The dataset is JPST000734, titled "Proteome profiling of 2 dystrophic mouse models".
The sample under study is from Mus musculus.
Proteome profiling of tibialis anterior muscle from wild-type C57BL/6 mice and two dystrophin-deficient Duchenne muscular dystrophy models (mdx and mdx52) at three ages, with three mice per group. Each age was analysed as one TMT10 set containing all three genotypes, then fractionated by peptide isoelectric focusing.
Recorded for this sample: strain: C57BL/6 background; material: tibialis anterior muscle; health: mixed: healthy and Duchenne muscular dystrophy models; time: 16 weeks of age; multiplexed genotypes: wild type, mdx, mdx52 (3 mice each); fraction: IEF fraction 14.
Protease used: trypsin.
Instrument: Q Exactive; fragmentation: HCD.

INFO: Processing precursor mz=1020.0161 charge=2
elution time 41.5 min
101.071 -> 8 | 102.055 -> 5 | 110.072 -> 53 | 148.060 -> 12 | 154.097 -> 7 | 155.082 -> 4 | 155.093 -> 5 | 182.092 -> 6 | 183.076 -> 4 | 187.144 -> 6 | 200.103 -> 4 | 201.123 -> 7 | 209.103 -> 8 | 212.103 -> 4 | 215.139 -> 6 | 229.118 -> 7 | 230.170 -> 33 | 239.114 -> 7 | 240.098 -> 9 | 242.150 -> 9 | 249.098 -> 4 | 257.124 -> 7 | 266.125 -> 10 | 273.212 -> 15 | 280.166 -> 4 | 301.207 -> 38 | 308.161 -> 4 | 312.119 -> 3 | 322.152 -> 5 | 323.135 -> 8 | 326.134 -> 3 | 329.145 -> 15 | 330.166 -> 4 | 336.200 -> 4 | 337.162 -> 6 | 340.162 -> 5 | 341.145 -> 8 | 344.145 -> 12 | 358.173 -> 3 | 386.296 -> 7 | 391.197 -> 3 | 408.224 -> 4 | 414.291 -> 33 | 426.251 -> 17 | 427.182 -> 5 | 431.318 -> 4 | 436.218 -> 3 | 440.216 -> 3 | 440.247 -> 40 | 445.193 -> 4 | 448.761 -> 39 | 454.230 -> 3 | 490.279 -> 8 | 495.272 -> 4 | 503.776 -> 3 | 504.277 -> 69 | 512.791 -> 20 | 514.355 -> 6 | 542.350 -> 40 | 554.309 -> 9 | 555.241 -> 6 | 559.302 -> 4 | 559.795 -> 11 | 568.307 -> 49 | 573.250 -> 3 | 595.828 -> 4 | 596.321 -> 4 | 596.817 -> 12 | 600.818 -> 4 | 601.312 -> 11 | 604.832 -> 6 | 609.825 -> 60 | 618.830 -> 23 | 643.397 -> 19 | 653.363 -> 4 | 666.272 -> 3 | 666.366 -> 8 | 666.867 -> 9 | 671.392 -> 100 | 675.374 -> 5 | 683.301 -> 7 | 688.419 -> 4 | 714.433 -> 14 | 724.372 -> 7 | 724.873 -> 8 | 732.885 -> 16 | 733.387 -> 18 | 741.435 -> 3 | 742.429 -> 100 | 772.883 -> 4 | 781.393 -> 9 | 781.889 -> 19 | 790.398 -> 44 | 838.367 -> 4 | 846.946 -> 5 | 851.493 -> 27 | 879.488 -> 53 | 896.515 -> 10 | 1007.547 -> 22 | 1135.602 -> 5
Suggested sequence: [TMT6plex]-ALQEAHQQTLDDLQAE
Reliability: 99%
Chemical formula: C83[13C]4H140N23[15N]O32; Monoisotopic mass: 2038.0170 Da; Bond coverage: 14 of 15; Cleavage: one end was not made by the enzyme; Residues the ladder does not order: Q14-A15
Fragment assignments: Q immonium (101.07), E immonium (102.06), H immonium (110.07), y1 (148.06), int TL-CO (187.14), int QA (200.10), int LD-CO (201.12), int AH (209.10), int TL (215.14), int LD (229.12), whole tag (230.17), int LQ (242.15), int QQ (257.12), int HQ (266.13), a1 (273.21), b1 (301.21), y3-H2O (329.15), int TLD (330.17), int AHQ (337.16), int QQT-H2O (340.16), int LDD (344.15), int QQT (358.17), a2 (386.30), b2 (414.29), int TLDD (445.19), a3 (514.36), b3 (542.35), b8-H2O++ (559.30), b8-NH3++ (559.80), b8++ (568.31), b9-H2O++ (609.83), b9++ (618.83), a4 (643.40), b10-H2O++ (666.37), b10-H2O++ 13C (666.87), b4 (671.39), b10++ (675.37), a5 (714.43), b11-NH3++ (724.37), b11-NH3++ 13C (724.87), b11++ (732.89), b11++ 13C (733.39), b5 (742.43), b12-H2O++ (781.39), b12-NH3++ (781.89), b12++ (790.40), b13++ (846.95), a6 (851.49), b6 (879.49), b7 (1007.55), b8 (1135.60)